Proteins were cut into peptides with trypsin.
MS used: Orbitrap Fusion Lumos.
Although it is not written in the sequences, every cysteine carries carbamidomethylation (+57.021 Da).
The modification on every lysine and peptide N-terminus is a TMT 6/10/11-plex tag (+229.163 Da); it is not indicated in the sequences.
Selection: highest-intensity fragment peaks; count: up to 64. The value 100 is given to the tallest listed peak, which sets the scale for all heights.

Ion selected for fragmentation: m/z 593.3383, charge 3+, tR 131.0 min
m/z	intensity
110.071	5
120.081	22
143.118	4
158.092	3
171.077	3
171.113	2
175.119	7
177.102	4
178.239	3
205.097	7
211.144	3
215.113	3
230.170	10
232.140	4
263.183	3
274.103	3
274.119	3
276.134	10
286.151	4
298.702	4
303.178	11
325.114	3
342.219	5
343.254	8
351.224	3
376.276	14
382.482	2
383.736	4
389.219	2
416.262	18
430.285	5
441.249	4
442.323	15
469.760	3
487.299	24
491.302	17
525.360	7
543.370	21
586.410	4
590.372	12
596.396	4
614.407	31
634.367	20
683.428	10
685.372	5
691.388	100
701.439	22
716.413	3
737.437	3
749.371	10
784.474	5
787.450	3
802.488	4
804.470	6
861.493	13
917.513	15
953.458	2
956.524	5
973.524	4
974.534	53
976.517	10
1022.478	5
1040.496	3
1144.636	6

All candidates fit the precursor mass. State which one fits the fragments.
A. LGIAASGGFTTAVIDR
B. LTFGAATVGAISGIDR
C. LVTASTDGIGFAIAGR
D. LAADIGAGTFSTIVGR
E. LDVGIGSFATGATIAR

Answer: C
Counting the matched b and y ions gives 2 for A, 2 for B, 19 for C, 3 for D and 3 for E.

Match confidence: 0.99
Annotated peaks: 691.388 is y7, 974.534 is b8, 614.407 is b4, 487.299 is y5, 701.439 is b5, 120.081 is immonium F, 543.370 is b3, 634.367 is y6, 416.262 is y4, 442.323 is b2, 917.513 is b7, 861.493 is y9, 303.178 is y3, 683.428 is b5-H2O, 276.134 is GFA internal, 976.517 is y10, 230.170 is tag ion, 343.254 is b1, 175.119 is y1, 525.360 is b3-H2O, 205.097 is GF internal, 804.470 is y8, 1144.636 is b10, 784.474 is b6-H2O, 956.524 is b8-H2O, 286.151 is y3-NH3, 177.102 is GF-CO internal, 232.140 is y2, 596.396 is b4-H2O, 586.410 is a4, 143.118 is GI-CO internal, 802.488 is b6, 274.103 is TDG internal, 158.092 is y1-NH3, 787.450 is y8-NH3, 215.113 is y2-NH3, 171.113 is GI internal, 389.219 is IGFA internal